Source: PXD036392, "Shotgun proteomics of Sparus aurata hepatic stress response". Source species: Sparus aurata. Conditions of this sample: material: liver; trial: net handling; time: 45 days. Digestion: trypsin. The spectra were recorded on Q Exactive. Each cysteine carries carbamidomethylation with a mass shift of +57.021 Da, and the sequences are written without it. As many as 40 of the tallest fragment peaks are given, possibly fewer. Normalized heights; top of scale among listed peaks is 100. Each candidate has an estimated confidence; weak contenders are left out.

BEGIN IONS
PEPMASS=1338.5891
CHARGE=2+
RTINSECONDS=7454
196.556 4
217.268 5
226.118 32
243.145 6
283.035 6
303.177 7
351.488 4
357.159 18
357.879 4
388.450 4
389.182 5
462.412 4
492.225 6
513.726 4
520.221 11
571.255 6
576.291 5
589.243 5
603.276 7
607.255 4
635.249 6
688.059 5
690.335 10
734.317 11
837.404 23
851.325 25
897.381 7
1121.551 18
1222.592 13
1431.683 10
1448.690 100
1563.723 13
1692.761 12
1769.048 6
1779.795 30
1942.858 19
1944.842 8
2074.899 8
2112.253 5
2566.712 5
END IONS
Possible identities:
- VDYPQMYSEDPETGNIFNCIQR (prob. 99%)
Modified residues: only the fixed ones; Formula: C115H170N30O40S2; Backbone bonds with an ion: 12 of 21; Source protein: Glutathione S-transferase 3, mitochondrial (MGST3, A0A671W1S7); Location: 38-59; Observed mass: 2675.164 Da; Residues the ladder does not order: V1-Q5, P11-E12, G14-I16, C19-I20, Q21-R22
Annotated peaks:
226.118: internal PQ
303.177: y2
357.159: internal PQM
389.182: internal YPQ
520.221: internal YPQM
576.291: y4
603.276: b5
607.255: internal PQMYS
690.335: y5
734.317: b6
837.404: y6
897.381: b7
1121.551: y9
1222.592: y10
1448.690: y12
1563.723: y13
1692.761: y14
1779.795: y15
1942.858: y16